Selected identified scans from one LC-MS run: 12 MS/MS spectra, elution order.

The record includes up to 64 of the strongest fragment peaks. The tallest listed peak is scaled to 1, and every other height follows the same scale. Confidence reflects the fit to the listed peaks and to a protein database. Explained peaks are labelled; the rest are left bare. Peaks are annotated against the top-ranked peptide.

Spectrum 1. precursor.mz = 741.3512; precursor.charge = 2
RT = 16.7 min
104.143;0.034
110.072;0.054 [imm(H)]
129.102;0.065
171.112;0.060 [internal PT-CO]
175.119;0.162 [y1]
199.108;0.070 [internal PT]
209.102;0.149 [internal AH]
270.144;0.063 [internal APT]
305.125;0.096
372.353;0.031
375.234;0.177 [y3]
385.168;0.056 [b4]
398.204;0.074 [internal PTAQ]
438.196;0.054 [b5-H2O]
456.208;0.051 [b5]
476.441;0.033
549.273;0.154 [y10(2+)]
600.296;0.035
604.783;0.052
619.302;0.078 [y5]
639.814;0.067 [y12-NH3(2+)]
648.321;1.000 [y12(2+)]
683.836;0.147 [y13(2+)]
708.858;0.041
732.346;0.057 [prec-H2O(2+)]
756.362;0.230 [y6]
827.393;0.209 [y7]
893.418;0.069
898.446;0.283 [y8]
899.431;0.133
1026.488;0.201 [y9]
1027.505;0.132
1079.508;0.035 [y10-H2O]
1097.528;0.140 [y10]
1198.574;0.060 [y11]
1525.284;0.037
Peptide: DAPTAQAAHEDSLR, 99%

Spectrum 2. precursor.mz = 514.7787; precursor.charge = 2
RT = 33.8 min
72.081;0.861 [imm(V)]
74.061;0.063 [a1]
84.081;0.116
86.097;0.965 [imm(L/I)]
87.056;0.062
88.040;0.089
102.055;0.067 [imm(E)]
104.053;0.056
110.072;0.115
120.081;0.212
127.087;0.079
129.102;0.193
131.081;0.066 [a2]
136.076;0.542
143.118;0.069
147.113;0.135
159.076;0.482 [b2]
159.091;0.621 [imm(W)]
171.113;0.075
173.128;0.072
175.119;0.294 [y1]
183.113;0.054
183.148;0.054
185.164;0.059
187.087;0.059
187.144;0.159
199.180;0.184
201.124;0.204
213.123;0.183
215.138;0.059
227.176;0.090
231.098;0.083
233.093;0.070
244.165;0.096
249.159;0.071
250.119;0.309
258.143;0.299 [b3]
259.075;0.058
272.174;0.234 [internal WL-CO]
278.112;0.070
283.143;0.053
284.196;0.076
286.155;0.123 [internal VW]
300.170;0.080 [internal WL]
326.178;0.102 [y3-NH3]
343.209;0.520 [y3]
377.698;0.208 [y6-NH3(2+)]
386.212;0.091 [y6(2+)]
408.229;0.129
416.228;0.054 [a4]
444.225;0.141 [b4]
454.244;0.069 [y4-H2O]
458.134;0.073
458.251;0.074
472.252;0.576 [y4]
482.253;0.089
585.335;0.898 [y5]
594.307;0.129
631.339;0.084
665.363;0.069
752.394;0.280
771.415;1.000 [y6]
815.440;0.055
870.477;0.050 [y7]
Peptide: TGVWLEPAR, 99%

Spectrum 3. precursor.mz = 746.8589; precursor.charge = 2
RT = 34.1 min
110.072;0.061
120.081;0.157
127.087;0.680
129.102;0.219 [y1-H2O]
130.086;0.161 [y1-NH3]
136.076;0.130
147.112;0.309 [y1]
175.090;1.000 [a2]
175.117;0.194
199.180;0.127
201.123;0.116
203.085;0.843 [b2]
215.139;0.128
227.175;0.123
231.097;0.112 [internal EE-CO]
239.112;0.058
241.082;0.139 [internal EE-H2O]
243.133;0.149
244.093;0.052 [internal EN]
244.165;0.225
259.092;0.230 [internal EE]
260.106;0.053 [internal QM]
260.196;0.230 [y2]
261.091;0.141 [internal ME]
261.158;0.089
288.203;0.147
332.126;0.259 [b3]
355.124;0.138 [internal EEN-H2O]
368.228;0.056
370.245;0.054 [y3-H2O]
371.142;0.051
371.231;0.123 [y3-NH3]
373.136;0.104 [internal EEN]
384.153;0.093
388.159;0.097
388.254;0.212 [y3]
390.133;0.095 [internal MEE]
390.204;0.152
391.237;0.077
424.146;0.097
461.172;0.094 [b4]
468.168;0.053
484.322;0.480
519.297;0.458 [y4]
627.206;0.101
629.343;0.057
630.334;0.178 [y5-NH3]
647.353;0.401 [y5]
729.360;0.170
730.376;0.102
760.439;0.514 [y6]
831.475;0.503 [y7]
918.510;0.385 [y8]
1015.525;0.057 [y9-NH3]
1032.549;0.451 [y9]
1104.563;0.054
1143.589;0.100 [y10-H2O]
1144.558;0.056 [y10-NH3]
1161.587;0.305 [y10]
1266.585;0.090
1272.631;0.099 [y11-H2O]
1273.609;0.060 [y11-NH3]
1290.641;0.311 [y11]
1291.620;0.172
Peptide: AMEENSALQMQIK, 99%

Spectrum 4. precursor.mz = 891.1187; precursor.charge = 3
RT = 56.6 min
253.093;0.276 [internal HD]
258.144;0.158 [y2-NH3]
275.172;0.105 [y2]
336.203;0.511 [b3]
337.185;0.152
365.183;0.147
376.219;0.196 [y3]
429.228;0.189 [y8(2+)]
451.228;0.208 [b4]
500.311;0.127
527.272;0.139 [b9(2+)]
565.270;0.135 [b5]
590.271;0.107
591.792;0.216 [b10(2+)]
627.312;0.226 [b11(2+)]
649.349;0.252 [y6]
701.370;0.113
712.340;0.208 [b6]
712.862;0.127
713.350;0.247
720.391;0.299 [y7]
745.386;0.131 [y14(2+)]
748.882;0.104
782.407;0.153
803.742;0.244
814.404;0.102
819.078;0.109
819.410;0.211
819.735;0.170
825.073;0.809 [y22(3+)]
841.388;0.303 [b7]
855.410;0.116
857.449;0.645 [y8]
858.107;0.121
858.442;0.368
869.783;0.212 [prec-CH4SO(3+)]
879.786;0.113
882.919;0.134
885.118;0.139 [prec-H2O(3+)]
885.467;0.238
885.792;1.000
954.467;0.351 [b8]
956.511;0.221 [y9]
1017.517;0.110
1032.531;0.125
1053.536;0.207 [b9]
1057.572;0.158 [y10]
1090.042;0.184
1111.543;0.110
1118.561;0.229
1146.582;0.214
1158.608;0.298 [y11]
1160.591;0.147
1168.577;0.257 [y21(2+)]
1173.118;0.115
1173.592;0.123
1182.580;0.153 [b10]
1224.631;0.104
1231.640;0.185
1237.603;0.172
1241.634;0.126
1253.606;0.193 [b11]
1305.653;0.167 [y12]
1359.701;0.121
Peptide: VVHDNFEIVEALM(ox)TTVHATTATQK, 99%
Likely co-fragmented peptide: QPGVIDSHLVMHQLTC(cam)NGVLEGIR/3 at m/z 891.79, with 1017.517 y9, 1118.561 y10, 1231.640 y11, 1359.701 y12

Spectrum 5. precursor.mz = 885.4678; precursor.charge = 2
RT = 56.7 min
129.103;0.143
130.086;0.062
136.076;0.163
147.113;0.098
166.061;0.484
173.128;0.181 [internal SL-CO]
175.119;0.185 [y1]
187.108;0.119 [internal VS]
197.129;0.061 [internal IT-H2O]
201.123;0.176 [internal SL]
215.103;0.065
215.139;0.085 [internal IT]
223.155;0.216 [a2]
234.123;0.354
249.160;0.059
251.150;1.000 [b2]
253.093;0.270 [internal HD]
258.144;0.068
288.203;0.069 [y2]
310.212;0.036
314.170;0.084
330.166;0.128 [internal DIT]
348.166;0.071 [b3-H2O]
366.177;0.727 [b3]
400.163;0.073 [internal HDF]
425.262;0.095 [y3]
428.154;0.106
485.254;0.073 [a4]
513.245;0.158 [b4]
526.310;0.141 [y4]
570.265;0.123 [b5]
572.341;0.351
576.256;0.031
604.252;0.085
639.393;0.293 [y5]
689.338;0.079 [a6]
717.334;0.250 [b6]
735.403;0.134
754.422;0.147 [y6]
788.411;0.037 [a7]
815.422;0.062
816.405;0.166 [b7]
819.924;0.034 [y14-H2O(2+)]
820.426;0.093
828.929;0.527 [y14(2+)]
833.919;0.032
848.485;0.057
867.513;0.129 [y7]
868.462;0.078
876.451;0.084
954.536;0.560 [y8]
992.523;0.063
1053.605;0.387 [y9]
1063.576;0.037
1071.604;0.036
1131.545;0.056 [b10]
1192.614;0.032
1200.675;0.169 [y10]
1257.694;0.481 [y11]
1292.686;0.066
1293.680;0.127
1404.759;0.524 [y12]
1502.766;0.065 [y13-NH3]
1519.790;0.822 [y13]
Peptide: IHDFGFVSLDITHIR, 99%

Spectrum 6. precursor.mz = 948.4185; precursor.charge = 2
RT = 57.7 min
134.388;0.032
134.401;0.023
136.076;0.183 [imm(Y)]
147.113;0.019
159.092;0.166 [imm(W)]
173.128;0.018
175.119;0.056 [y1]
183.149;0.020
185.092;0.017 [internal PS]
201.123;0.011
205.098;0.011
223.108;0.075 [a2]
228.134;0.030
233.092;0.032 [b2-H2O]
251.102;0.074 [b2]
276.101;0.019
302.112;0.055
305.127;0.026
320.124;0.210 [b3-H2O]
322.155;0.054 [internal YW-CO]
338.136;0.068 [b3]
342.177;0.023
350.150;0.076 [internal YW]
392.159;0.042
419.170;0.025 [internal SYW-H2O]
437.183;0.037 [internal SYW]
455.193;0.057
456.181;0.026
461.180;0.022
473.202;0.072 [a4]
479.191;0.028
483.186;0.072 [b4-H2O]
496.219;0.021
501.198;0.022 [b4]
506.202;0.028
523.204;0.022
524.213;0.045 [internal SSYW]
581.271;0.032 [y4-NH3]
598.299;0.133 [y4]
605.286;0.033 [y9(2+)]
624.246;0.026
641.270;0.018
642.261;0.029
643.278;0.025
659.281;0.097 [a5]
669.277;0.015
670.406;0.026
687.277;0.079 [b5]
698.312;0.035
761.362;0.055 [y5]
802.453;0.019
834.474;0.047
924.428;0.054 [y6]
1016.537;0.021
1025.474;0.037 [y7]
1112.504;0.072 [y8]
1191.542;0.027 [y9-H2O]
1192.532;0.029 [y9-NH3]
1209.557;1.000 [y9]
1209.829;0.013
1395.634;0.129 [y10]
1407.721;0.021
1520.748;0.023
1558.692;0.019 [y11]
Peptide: YSSYWPSTYYPYYR, 99%

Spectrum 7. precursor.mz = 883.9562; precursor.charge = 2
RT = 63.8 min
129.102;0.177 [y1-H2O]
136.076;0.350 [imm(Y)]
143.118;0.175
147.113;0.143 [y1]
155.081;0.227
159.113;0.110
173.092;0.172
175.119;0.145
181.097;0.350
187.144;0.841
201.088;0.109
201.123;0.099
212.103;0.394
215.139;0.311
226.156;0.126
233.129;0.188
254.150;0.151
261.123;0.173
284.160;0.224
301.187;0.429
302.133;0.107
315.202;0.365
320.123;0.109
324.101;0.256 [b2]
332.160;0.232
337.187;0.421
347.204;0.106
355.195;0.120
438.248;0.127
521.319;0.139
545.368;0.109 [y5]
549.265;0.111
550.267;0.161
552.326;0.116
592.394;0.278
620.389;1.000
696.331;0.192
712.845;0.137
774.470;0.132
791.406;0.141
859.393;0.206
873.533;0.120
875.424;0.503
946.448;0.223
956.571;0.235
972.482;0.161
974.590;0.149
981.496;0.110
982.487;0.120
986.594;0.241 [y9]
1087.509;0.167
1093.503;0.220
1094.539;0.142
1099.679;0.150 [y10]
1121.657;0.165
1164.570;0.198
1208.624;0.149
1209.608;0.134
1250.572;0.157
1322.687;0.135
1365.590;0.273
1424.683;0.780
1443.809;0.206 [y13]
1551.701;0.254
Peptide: YC(cam)SEQINDIVLTAIK, 90%

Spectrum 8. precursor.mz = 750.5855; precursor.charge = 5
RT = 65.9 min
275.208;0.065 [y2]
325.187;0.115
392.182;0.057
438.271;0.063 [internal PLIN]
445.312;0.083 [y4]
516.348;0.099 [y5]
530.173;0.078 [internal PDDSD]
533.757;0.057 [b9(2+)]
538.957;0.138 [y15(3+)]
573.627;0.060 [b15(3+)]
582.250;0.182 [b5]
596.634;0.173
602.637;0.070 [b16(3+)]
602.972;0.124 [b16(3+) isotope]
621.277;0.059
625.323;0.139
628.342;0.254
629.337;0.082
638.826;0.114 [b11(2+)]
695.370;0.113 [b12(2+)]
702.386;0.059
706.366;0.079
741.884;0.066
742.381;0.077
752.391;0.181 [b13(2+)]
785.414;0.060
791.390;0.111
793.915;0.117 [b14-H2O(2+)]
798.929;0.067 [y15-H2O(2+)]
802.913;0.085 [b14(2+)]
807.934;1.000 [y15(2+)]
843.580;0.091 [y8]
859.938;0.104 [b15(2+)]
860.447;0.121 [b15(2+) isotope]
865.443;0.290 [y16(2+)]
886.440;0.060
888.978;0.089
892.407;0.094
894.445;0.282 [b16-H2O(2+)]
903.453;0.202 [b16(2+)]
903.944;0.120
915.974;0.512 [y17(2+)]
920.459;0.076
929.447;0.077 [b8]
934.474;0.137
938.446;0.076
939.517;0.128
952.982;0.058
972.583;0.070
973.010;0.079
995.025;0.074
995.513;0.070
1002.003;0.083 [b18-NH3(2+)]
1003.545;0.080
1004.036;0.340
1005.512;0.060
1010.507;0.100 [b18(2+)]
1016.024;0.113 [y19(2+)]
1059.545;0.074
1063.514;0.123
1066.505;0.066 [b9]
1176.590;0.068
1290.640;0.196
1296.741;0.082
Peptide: LHDTDPLHHPLINTNSLTDPDDSDLETLLAGIKK, 90%

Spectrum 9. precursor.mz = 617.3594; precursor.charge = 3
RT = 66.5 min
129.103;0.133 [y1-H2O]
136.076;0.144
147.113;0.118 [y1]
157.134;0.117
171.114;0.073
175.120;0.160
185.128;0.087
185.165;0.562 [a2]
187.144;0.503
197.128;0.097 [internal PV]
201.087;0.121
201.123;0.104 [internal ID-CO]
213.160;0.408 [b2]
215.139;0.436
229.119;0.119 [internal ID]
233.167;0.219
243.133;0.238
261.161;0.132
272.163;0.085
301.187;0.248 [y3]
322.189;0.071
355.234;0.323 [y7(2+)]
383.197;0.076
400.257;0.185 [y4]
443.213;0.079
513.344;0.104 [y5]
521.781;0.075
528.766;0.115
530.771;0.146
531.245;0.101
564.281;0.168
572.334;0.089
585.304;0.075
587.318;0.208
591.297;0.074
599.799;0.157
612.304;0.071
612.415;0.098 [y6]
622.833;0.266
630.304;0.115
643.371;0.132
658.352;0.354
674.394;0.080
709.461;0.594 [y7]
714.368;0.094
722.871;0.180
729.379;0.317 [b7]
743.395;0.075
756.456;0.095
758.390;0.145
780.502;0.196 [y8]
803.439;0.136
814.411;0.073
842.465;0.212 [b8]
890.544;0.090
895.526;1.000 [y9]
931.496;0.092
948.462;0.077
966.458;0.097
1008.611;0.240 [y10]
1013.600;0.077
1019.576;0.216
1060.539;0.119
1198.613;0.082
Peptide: LVVSSENLIDAPVIVGPK, 99%

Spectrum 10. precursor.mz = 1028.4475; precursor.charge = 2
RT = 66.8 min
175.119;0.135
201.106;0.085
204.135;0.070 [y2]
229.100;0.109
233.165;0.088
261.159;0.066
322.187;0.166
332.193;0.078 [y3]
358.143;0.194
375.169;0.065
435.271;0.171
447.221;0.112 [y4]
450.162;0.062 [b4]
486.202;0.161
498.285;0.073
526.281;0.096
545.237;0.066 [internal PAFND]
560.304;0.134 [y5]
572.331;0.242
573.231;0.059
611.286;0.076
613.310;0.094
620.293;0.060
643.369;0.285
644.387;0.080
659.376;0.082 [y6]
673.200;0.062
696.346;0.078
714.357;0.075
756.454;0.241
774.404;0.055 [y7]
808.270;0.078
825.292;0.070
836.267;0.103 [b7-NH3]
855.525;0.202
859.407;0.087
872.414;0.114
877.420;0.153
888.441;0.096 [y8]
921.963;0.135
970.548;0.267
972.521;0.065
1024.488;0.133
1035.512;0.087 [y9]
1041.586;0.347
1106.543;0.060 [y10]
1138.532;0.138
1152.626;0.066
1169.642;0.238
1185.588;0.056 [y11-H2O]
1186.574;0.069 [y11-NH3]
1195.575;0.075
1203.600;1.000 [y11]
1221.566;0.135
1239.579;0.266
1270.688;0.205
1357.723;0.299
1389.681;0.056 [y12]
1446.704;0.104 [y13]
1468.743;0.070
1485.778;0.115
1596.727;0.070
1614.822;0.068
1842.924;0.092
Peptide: YDNGC(cam)GWPAFNDVLDQGK, 99%

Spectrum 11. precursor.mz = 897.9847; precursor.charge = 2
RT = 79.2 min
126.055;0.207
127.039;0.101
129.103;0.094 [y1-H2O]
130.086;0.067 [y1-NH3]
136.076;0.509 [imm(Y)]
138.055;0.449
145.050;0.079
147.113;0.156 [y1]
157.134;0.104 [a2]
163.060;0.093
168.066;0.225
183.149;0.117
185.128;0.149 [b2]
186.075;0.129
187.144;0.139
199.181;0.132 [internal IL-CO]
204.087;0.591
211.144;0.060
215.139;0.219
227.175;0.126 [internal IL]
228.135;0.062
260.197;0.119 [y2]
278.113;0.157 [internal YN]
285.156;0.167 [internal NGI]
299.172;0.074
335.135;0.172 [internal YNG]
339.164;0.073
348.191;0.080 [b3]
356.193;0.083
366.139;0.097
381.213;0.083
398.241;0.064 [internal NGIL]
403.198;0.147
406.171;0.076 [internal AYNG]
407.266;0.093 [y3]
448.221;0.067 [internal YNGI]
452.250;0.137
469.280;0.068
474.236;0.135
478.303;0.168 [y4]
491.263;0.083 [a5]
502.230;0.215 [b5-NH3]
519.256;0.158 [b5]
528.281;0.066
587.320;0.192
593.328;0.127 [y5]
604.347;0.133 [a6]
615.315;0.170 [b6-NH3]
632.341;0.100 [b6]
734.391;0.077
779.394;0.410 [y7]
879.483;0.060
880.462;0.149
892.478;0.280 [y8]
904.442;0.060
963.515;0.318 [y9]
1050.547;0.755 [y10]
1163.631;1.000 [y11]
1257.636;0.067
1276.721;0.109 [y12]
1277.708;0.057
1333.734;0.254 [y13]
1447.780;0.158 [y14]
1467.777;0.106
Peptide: LAYNGILSALGEDAFLK, 99%

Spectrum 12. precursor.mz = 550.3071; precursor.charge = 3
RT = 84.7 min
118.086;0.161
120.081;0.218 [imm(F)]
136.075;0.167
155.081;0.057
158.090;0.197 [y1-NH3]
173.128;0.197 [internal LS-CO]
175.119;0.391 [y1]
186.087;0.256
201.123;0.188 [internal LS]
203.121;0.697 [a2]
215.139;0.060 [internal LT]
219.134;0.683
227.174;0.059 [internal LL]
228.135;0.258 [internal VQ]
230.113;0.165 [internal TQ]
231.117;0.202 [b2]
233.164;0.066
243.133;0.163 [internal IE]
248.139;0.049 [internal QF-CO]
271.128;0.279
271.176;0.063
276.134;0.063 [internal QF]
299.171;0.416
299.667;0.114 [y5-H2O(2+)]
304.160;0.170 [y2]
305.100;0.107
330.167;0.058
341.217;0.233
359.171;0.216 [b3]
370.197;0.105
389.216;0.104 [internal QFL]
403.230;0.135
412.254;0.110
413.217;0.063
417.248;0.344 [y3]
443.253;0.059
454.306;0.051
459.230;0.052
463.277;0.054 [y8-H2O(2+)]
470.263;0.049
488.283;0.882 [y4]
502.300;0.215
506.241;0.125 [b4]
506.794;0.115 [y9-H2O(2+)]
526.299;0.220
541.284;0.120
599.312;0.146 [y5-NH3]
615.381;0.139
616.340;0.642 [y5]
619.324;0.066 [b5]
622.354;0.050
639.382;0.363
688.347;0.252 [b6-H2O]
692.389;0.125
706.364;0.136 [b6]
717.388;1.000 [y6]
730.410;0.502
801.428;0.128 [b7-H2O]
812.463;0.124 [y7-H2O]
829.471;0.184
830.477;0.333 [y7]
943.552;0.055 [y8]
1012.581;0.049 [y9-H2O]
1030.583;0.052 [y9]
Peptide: MVQFLSLLTQAIER, 99%

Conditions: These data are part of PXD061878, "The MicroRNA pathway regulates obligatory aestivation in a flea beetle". Taxon: Psylliodes chrysocephalus. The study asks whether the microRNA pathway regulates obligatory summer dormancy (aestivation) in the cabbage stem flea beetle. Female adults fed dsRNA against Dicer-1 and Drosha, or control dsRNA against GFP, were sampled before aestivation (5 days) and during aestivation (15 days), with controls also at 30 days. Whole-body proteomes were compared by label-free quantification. Sample conditions: material: whole body, adult females (pool of 4). Proteolysis was carried out with trypsin. Instrument: Q Exactive (fragmentation by HCD).